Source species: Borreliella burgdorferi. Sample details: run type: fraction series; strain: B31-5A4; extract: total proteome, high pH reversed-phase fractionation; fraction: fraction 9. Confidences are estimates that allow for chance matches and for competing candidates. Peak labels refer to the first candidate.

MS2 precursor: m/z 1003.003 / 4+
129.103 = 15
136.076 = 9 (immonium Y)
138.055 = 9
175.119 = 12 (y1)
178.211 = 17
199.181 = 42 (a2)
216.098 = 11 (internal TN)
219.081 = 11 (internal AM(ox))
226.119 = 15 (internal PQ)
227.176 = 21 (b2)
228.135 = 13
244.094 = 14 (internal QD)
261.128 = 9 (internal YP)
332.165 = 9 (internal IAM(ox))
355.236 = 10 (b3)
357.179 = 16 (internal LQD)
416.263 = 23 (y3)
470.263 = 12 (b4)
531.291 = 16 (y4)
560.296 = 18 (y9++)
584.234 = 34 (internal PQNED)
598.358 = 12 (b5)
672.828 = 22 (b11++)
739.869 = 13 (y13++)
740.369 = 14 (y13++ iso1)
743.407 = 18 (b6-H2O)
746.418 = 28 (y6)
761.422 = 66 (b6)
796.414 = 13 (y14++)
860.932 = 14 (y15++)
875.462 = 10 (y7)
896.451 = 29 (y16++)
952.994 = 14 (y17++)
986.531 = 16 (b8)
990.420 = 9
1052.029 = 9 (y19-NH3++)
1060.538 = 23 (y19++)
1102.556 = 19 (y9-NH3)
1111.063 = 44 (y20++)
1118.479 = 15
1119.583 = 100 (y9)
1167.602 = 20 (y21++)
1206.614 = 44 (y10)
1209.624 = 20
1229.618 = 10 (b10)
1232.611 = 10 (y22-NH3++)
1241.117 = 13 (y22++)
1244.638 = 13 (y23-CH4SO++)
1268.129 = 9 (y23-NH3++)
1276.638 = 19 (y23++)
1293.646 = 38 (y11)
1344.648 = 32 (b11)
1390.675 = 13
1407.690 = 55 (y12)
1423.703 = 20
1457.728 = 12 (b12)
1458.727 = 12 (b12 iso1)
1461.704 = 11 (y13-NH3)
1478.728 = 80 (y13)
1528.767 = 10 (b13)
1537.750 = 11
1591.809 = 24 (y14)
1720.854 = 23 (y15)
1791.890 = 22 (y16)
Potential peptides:
  LLQDKYPQNEDIAM(ox)LTNTLAEIANSSPFESKDLQR | 99%
Modified residues: oxidation on M14
Share of listed intensity explained: 89%
Cleavages seen: 27 of 34
Order not fixed by the main ion series: P7-Q8, N9-E10, N17-T18, P27-F28, S30-K31, L33-Q34